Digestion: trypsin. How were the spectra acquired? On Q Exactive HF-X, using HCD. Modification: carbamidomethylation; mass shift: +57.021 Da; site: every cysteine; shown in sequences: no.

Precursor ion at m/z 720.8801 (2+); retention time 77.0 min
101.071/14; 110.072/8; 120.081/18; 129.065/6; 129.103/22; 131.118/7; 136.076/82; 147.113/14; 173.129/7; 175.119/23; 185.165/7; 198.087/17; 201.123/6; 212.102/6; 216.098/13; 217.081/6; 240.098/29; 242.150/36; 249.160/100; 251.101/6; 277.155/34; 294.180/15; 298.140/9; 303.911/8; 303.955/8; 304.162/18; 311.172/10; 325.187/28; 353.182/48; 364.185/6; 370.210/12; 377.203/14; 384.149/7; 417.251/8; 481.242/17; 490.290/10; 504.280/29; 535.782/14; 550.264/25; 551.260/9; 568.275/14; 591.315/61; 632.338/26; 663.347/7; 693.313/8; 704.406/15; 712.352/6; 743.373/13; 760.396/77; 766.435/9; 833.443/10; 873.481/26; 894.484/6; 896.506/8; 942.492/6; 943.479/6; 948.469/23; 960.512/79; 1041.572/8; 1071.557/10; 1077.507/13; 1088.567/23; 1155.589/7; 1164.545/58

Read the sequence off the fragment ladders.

The precursor appears at m/z 720.8801 with charge 2+; its neutral mass is 1439.746 Da.

Here is the y series, read from the C-terminus and starting from water plus a proton (19.018):
y1 175.119: +156.101 = R
y2 304.162: +129.043 = E
y3 417.251: +113.089 = L/I
y4 504.280: +87.029 = S
y5 632.338: +128.058 = Q
y6 760.396: +128.058 = Q
y7 873.481: +113.085 = L/I
y8 960.512: +87.031 = S
y9 1088.567: +128.055 = Q
From the final y ion to the full peptide (MH+): 352.19 = a stretch that the mass alone does not identify

b-ion ladder, read starting at the N-terminus, from a single proton (1.007):
b(n) 240.098: +239.091 = a stretch that the mass alone does not identify
b(n) 353.182: +113.084 = L/I
b(n) 481.242: +128.060 = Q
b(n) 568.275: +87.033 = S

Result: <239.091>LQSLQQSLER, incomplete where a mass is shown. L stands for leucine or isoleucine, which have the same mass.

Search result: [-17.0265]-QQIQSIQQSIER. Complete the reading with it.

[-17.0265]-QQ weighs 239.091, for the gap of 239.091.
The peptide's calculated mass is 1439.737 Da.

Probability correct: 99%
Fragment assignments:
* 175.119 = y_1
* 304.162 = y_2
* 417.251 = y_3
* 504.280 = y_4
* 632.338 = y_5
* 760.396 = y_6
* 873.481 = y_7
* 960.512 = y_8
* 1088.567 = y_9
* 240.098 = b_2
* 353.182 = b_3
* 481.242 = b_4
* 568.275 = b_5
* 743.373 = y_6-NH3
* 943.479 = y_8-NH3
* 535.782 = y_9-H2O^2
* 550.264 = b_5-H2O
* 663.347 = b_6-H2O
* 212.102 = a_2
* 325.187 = a_3
* 173.129 = internal SI-CO
* 198.087 = internal QS-H2O
* 201.123 = internal SI
* 216.098 = internal QS
* 242.150 = internal QI
* 370.210 = internal QIQ
* 101.071 = immonium Q